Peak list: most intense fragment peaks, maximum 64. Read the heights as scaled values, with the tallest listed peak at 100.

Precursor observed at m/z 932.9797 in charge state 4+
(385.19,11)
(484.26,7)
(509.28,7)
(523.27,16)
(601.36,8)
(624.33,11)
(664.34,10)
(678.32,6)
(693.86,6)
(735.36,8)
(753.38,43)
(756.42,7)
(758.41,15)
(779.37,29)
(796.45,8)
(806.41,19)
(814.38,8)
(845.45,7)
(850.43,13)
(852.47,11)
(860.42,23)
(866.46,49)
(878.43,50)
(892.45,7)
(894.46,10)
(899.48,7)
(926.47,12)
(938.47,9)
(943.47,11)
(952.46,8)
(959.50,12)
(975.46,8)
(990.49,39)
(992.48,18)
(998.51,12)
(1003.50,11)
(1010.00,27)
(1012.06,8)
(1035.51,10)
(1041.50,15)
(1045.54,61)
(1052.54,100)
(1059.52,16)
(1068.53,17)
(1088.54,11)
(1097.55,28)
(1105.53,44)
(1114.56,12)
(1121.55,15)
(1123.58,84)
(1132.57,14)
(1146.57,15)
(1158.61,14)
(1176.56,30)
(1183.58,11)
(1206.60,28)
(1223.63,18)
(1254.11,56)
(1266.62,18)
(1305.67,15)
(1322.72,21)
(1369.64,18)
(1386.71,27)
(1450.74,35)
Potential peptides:
#1 AM[Oxidation]LM[Oxidation]KPDILLLDEPTNHLDVTNVAWLENYLSK (strong, 90%)
Formula: C167H266N40O52S2; Calculated monoisotopic mass: 3727.8841 Da; Explained intensity: 41%; Bond coverage: 11 of 31; Measured neutral mass: 3727.890 Da
Fragment assignments:
| m/z | ion |
|---|---|
| 523.27 | b9²⁺ |
| 624.33 | y5 |
| 678.32 | int(PTNHLD) |
| 693.86 | b12²⁺ |
| 735.36 | y6-H2O |
| 753.38 | y6 |
| 758.41 | b13²⁺ |
| 866.46 | y7 |
| 1035.51 | y8-NH3 |
| 1045.54 | b9 |
| 1052.54 | y8 |
| 1088.54 | b19-NH3²⁺ |
| 1123.58 | y9 |
| 1146.57 | b20²⁺ |
| 1158.61 | b10 |
| 1254.11 | b22²⁺ |
| 1386.71 | b12 |

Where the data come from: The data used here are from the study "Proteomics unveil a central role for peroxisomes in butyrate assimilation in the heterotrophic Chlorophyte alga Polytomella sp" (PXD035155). This one is from Polytomella sp. SAG 198.80. Conditions of this sample: strain: SAG 198.80; material: cells; medium: HAP medium with acetate (1 gC/L); time: exponential growth phase. Digested with trypsin. Data were collected on Q Exactive HF.